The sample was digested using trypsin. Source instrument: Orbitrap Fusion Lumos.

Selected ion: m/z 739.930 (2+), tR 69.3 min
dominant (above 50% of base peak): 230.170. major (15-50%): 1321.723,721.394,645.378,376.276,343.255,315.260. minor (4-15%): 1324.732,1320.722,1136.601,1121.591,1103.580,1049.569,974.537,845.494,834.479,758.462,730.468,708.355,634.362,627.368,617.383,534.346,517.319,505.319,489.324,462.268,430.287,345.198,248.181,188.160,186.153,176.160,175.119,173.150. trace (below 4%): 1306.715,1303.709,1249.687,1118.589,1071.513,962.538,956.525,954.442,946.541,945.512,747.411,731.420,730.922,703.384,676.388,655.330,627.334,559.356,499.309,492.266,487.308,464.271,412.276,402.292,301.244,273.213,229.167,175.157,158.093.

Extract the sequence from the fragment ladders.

The precursor at m/z 739.930 with charge 2+ has a neutral mass of 1477.845 Da.

Starting from water plus a proton (19.018), the y series reads from the C-terminus:
y1 376.276: +357.258 = K(+229.16)
y2 505.319: +129.043 = E
y3 634.362: +129.043 = E
y4 721.394: +87.032 = S
y5 834.479: +113.085 = L/I
y6 962.538: +128.059 = Q
y7 1049.569: +87.031 = S
y8 1136.601: +87.032 = S
From the final y ion to the full peptide (MH+): 342.25 = L/I with the terminal +229.16

The b ions, taken from the N-terminus, build up from a proton (1.007):
b1 343.255: +342.248 = L/I with the terminal +229.16
b2 430.287: +87.032 = S
b3 517.319: +87.032 = S
b4 645.378: +128.059 = Q
b5 758.462: +113.084 = L/I
b6 845.494: +87.032 = S
b7 974.537: +129.043 = E
b8 1103.580: +129.043 = E
From the final b ion to the full peptide (MH+, water subtracted): 357.26 = K(+229.16)

The spectrum is assigned to (tmt)-LSSQLSEEK(tmt), calculated mass 1477.839 Da. The steps do not tell L from I, so the letters chosen there are not shown by the ladders.

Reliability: very high
Fragment ions:
cleaved tag	230.170
a1	315.260
b1	343.255
y1	376.276
a2	402.292
b2-H2O	412.276
b2	430.287
y2-H2O	487.308
a3	489.324
b3-H2O	499.309
y2	505.319
b3	517.319
a4	617.383
b4-H2O	627.368
y3	634.362
b4	645.378
y4-H2O	703.384
y4	721.394
a5	730.468
p-H2O++	730.922
p-NH3++	731.420
b5	758.462
y5	834.479
b6	845.494
y6-NH3	945.512
a7	946.541
b7-H2O	956.525
y6	962.538
b7	974.537
y7	1049.569
b8	1103.580
y8-H2O	1118.589
y8	1136.601